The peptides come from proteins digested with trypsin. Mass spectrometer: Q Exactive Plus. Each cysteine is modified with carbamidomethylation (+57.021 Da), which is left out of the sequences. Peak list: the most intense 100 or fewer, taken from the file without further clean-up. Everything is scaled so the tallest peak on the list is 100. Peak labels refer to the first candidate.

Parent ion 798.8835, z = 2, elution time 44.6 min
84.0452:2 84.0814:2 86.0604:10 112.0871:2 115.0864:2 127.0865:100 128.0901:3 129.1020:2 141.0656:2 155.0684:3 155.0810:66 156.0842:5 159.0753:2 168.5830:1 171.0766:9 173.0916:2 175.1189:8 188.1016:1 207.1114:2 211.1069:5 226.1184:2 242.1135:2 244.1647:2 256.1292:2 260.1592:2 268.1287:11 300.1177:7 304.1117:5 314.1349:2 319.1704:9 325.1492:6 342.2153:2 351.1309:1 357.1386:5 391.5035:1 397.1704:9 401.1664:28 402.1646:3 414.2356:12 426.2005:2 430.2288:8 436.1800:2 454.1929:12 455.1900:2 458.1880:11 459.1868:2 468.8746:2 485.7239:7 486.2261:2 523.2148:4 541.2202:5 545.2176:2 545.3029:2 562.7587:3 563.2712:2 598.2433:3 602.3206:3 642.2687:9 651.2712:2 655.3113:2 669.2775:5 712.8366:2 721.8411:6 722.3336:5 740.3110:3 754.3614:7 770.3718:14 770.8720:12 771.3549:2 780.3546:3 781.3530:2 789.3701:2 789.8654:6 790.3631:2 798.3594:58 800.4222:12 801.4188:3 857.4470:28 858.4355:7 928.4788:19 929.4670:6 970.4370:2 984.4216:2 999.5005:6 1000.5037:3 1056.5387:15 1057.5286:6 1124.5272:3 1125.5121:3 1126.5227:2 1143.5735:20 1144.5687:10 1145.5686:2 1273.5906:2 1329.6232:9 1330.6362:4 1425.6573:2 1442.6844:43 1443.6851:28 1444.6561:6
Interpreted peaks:
y1 +R: 175.12
y3 +GS: 319.17
y5 +P[+15.9949]I: 545.30
y6 +G: 602.32
y9 +GPT: 857.45
y10 +A: 928.48
y11 +A: 999.50
y12 +G: 1056.54
y13 +S: 1143.57
y15 +GE: 1329.62
y16 +P[+15.9949]: 1442.68
y16 2+: 721.84
y17 2+ +P: 770.37
b2 +GP: 155.08
b3 +P[+15.9949]: 268.13
b4 +G: 325.15
b5 +E: 454.19
b6 +S: 541.22
b7 +G: 598.24
b8 +A: 669.28
b9 +A: 740.31
y16-NH3: 1425.66
y16-H2O 2+: 712.84
b5-H2O: 436.18
b6-H2O: 523.21
b8-H2O: 651.27
a2: 127.09
precursor-H2O 2+: 789.87
int(TG-H2O): 141.07
int(TG): 159.08
int(P[+15.9949]G): 171.08
int(PP[+15.9949]): 211.11
int(AGP): 226.12
int(GPT): 256.13
int(P[+15.9949]GE): 300.12
int(PP[+15.9949]GE): 397.17
immonium E-H2O: 84.05
immonium R-NH3: 112.09
a2 13C: 128.09
b2 13C: 156.08
y17 2+ 13C: 770.87
precursor-H2O 2+ 13C: 790.36
y11 13C: 1000.50
y13 13C: 1144.57
y13 13C2: 1145.57
y15 13C: 1330.64
y16 13C: 1443.69
Match: GPP[+15.9949]GESGAAGPTGP[+15.9949]IGSR (confidence 75%)
Neutral mass: 1595.752 Da